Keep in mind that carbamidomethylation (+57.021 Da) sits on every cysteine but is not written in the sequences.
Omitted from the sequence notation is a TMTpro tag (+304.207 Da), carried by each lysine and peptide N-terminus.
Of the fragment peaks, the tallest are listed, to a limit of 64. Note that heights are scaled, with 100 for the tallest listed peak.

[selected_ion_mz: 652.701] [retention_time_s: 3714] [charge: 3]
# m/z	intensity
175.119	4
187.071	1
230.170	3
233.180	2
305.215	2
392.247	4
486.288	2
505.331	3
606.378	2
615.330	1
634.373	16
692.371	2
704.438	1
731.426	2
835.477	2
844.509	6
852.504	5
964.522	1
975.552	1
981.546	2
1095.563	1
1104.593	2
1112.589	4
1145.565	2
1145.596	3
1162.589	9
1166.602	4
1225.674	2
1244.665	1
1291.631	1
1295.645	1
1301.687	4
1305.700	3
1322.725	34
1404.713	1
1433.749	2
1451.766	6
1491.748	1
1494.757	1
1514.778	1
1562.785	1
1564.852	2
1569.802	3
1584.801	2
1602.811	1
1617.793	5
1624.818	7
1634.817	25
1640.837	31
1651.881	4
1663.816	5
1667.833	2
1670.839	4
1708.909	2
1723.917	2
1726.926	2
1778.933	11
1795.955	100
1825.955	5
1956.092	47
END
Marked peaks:
1956.092,p
1322.725,y8
634.373,b3
1451.766,y9
844.509,b5
852.504,y4
1112.589,y6
392.247,b1
175.119,y1
505.331,b2
1305.700,y8-NH3
305.215,whole tag
981.546,y5
1564.852,y10
1104.593,b7
731.426,b4
835.477,y4-NH3
1225.674,y7
1433.749,y9-H2O
606.378,a3
975.552,b6
964.522,y5-NH3
704.438,y3-NH3
1095.563,y6-NH3
Possible peptides:
1. SLEPLMEMNKR: 99%
Formula: C72[13C]14H148N18[15N]4O24S2 | Bonds covered: 8 of 10 | Protein: Disks large homolog 2 (Dlg2, Q63622)

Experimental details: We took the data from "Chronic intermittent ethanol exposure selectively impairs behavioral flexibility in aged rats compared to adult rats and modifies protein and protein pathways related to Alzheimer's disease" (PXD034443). The sample under study is from Rattus norvegicus. Experimental condition: material: hippocampus; time: aged (70 weeks old at start); tmt mix: ethanol gavage and water gavage rats; fraction: 10. Proteins were cut into peptides with trypsin. The spectra were recorded on Q Exactive HF.